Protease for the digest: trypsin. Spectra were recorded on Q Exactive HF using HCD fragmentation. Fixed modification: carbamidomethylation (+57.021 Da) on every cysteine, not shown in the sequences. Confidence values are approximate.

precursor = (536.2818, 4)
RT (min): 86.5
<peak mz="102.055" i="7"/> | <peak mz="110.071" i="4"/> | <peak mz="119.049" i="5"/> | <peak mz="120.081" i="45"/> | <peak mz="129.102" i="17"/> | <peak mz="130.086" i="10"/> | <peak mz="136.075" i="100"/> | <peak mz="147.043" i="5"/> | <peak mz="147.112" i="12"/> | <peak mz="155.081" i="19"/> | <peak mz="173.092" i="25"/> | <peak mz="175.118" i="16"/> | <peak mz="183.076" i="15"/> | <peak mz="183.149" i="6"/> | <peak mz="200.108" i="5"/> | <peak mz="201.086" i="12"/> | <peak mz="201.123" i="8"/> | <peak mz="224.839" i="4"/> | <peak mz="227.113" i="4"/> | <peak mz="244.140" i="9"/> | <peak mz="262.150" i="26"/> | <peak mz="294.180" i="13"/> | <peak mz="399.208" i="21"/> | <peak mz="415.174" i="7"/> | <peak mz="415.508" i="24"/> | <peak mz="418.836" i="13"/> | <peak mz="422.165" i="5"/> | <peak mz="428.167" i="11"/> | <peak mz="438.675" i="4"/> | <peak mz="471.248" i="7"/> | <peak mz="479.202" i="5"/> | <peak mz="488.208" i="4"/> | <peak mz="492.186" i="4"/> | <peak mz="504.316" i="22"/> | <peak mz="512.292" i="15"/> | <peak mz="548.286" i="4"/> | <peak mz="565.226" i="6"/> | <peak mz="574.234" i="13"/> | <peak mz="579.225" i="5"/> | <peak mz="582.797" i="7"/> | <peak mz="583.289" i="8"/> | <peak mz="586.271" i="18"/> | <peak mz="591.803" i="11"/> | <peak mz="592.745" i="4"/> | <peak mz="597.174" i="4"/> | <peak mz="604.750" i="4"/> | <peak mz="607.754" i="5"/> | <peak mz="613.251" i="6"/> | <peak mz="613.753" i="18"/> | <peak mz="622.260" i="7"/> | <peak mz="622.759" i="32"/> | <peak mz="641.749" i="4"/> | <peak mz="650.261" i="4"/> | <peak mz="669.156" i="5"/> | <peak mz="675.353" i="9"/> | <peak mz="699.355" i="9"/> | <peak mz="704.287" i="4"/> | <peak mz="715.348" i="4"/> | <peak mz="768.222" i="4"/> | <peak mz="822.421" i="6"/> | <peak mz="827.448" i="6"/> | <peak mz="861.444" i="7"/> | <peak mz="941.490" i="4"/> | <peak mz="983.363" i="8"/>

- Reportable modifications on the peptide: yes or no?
  No, none.

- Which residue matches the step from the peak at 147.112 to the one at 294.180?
  That is a gap of 147.068, so it matches phenylalanine (F) (residue mass 147.068).

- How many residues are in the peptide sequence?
  The peptide is 18 residues long.

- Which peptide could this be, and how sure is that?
  * RWQDIKNPGSVNQDPIFK (firm, 99%)

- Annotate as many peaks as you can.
  120.081 is imm. F | 504.316 is y4 | 586.271 is b4 | 129.102 is y1-H2O | 294.180 is y2 | 147.112 is y1 | 591.803 is b10^2+ | 130.086 is y1-NH3 | 699.355 is b5 | 583.289 is b10-NH3^2+ | 471.248 is b3 | 582.797 is b10-H2O^2+ | 861.444 is y7 | 827.448 is b6 | 941.490 is b7 | 548.286 is b9^2+

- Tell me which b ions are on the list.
  b3, b4, b5, b6, b7, b9 and b10.

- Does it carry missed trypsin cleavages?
  Yes, 2: after R1 and K6.

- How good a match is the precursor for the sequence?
  Compared with the calculated m/z (536.2827), the error amounts to -1.7 ppm.

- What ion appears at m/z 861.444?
  The peak at m/z 861.444 is the ion y7, which here means the last 7 residues (NQDPIFK), charge 1+.